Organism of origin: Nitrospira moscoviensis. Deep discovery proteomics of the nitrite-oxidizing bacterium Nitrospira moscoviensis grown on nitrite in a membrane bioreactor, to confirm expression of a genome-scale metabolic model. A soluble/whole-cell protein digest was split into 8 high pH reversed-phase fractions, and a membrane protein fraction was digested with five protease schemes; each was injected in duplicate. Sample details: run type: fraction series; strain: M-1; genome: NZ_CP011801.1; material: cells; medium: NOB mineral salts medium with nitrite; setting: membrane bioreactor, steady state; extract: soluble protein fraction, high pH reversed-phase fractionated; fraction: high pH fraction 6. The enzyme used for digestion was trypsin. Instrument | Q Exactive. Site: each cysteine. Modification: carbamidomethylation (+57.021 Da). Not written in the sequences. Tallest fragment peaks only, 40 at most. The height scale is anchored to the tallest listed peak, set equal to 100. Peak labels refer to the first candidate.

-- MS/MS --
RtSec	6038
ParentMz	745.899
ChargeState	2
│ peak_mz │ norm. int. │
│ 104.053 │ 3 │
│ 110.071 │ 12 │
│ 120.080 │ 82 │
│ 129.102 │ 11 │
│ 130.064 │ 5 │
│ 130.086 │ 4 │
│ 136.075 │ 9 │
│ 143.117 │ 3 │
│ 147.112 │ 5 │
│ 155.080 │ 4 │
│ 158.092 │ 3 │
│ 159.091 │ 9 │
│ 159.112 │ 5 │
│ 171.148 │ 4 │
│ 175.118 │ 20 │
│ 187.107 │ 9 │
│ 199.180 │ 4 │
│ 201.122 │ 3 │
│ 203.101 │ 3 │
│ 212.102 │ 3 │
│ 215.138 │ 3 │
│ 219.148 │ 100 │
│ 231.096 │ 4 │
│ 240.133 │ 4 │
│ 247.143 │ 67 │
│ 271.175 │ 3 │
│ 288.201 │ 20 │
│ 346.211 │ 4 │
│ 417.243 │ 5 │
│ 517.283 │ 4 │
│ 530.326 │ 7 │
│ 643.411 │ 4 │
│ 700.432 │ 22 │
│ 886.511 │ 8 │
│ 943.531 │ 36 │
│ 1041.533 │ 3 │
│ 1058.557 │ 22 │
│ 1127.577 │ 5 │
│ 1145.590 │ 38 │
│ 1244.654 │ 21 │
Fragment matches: 120.080: Imm-F, 158.092: y1-NH3, 159.091: Imm-W, 159.112: VS-CO internal, 175.118: y1, 187.107: VS internal, 219.148: a2, 247.143: b2, 271.175: y2-NH3, 288.201: y2, 346.211: b3, 417.243: y3, 530.326: y4, 643.411: y5, 700.432: y6, 886.511: y7, 943.531: y8, 1041.533: y9-NH3, 1058.557: y9, 1127.577: y10-H2O, 1145.590: y10, 1244.654: y11
Likeliest peptide: FVVSN[+0.9840]GWGLLELR
Posterior probability: 99%
Mods: deamidation on N5
Calculated mass: 1489.7929 Da
Explained intensity: 85%
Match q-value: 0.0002
Source protein: ABC-type transport system, ATPase component (NITMOv2_1175, A0A0K2G9F7)
Protein positions: 278-290
Protein's organism: Nitrospira moscoviensis
Precursor neutral mass: 1489.783 Da
Order not shown by the fragments: F1-V2